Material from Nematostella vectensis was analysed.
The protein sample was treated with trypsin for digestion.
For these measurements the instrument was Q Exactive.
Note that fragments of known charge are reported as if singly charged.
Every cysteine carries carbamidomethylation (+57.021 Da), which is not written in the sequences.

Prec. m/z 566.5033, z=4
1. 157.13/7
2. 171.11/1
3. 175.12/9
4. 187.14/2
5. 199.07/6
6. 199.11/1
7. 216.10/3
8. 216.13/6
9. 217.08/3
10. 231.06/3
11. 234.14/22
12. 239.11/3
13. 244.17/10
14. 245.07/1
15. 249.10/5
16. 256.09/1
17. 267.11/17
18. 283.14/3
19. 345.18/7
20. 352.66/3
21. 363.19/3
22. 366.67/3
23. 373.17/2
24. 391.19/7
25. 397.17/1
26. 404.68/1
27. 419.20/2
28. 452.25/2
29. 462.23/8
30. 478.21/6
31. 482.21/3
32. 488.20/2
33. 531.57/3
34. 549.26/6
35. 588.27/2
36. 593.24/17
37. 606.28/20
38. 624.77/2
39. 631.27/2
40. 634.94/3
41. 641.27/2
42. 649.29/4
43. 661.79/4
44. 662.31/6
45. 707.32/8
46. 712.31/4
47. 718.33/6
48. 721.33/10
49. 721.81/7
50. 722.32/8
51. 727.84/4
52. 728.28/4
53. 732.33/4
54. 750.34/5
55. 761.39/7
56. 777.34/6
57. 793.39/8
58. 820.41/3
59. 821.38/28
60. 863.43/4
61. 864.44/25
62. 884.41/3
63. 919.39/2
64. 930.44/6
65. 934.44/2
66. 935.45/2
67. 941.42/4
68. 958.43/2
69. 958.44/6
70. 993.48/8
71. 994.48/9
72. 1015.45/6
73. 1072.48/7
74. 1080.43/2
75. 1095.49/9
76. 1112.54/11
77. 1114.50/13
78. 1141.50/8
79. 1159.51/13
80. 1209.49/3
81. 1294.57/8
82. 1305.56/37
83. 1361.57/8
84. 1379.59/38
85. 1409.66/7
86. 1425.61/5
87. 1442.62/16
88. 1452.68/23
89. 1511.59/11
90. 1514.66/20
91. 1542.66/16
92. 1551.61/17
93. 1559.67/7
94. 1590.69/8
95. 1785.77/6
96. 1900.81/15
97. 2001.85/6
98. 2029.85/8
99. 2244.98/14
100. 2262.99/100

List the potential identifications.
FRDETTAHGGSYGYKDDESK (99%)

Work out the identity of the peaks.
234.14: y2
363.19: y3
478.21: y4
593.24: y5
721.33: y6
941.42: y8
624.77: y11(2+)
1305.56: y12
1442.62: y13
721.81: y13(2+)
419.20: b3
649.29: b5
750.34: b6
821.38: b7
958.44: b8
1015.45: b9
1072.48: b10
1159.51: b11
661.79: b12(2+)
1379.59: b13
1542.66: b14
1785.77: b16
1900.81: b17
2029.85: b18
216.13: y2-H2O
345.18: y3-H2O
352.66: y6-NH3(2+)
732.33: b6-H2O
366.67: b6-H2O(2+)
1141.50: b11-H2O
1361.57: b13-H2O
793.39: a7
930.44: a8
1514.66: a14
2001.85: a18
2262.99: precursor
488.20: int KDDE

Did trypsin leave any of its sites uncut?
Total missed: 2 (after R2 and K15).

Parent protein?
Uncharacterized protein (NEMVEDRAFT_v1g248306, A7T065), residues 69 to 88.

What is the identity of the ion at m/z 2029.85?
At m/z 2029.85: b18, corresponding to the first 18 residues (FRDETTAHGGSYGYKDDE), charge 1+.

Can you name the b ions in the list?
b3, b5, b6, b7, b8, b9, b10, b11, b12, b13, b14, b16, b17 and b18.